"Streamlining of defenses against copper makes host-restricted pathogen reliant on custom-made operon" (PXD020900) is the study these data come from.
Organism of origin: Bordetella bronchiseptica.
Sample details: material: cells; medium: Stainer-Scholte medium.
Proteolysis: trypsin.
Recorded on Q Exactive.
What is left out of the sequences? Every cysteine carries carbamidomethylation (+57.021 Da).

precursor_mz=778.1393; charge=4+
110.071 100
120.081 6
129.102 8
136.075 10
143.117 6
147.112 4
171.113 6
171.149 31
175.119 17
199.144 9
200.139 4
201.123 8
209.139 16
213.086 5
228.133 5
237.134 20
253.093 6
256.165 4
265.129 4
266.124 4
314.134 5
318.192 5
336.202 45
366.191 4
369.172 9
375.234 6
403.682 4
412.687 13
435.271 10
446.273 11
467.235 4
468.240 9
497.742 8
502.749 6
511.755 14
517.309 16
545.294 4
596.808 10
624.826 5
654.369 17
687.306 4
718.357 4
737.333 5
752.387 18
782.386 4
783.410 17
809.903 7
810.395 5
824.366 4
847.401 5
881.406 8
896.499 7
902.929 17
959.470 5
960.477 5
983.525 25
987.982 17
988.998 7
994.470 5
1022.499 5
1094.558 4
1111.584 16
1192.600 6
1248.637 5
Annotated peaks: 110.071 is imm H | 120.081 is imm F | 143.117 is IG-CO internal | 171.113 is IG internal | 171.149 is a2 | 175.119 is y1 | 199.144 is b2 | 201.123 is SI internal | 209.139 is VH-CO internal | 228.133 is GLG internal | 237.134 is VH internal | 253.093 is HD internal | 266.124 is HQ internal | 318.192 is b3-H2O | 336.202 is b3 | 375.234 is y3 | 435.271 is b4 | 446.273 is y4 | 468.240 is b8(2+) | 502.749 is b9-H2O(2+) | 511.755 is b9(2+) | 517.309 is y5 | 596.808 is b11(2+) | 624.826 is y11(2+) | 654.369 is y6 | 752.387 is y14(2+) | 783.410 is y7 | 809.903 is y15(2+) | 896.499 is y8 | 902.929 is y17(2+) | 959.470 is y18(2+) | 983.525 is y9 | 987.982 is y19(2+) | 1022.499 is b9 | 1094.558 is y10-NH3 | 1111.584 is y10 | 1192.600 is b11 | 1248.637 is y11
Candidate peptides:
1) VVHVFTHDSIGLGEDGPTHQSIEHAASLR	very high
Mods: none | Formula: C135H209N41O44 | Calculated mass: 3108.5377 Da | Precursor error: -3.1 ppm | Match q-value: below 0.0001 | Species: Bordetella bronchiseptica | Precursor neutral mass: 3108.528 Da